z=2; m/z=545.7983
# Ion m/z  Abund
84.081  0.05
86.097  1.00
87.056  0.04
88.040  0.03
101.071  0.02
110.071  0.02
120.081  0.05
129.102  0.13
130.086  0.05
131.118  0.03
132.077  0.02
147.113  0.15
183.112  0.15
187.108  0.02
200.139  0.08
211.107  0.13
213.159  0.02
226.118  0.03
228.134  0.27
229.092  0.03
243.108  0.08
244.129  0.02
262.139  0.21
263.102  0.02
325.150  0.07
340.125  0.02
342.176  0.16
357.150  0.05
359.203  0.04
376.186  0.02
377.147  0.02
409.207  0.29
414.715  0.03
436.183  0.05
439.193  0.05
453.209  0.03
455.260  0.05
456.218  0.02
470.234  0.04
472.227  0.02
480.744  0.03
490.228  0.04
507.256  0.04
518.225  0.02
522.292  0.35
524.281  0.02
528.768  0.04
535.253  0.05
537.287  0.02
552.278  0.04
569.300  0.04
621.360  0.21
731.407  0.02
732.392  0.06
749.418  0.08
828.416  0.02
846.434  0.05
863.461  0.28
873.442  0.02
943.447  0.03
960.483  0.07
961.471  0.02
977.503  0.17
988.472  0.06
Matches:
- LNNQVLFDK (high)
Elemental formula: C49H79N13O15; Mass error: +0.2 ppm; Cleavages seen: 8 of 8; Source protein: Small ribosomal subunit protein eS25 (RpS25, P48588); Species: Drosophila melanogaster; Neutral mass: 1089.582 Da
Labelled peaks: 84.081 = immonium K-NH3, 86.097 = immonium L/I, 87.056 = immonium N, 88.040 = immonium D, 101.071 = immonium Q, 120.081 = immonium F, 129.102 = y1-H2O, 130.086 = y1-NH3, 147.113 = y1, 200.139 = a2, 211.107 = b2-NH3, 213.159 = int VL, 228.134 = b2, 229.092 = int NN, 243.108 = int NQ, 244.129 = y2-H2O, 262.139 = y2, 263.102 = int FD, 325.150 = b3-NH3, 342.176 = b3, 357.150 = int NNQ, 376.186 = int LFD, 409.207 = y3, 453.209 = b4-NH3, 455.260 = int NQVL, 456.218 = int NNQV, 470.234 = b4, 480.744 = y8-NH3^2, 522.292 = y4, 537.287 = precursor-NH3^2, 552.278 = b5-NH3, 569.300 = b5, 621.360 = y5, 731.407 = y6-H2O, 732.392 = y6-NH3, 749.418 = y6, 846.434 = y7-NH3, 863.461 = y7, 960.483 = y8-NH3, 977.503 = y8

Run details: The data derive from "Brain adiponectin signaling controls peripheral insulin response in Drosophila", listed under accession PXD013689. The sample is from Drosophila melanogaster. Recorded for this sample: material: whole larvae lysate; extract: anti-Myc immunoprecipitation. The digest was prepared with trypsin. Data acquired on Q Exactive.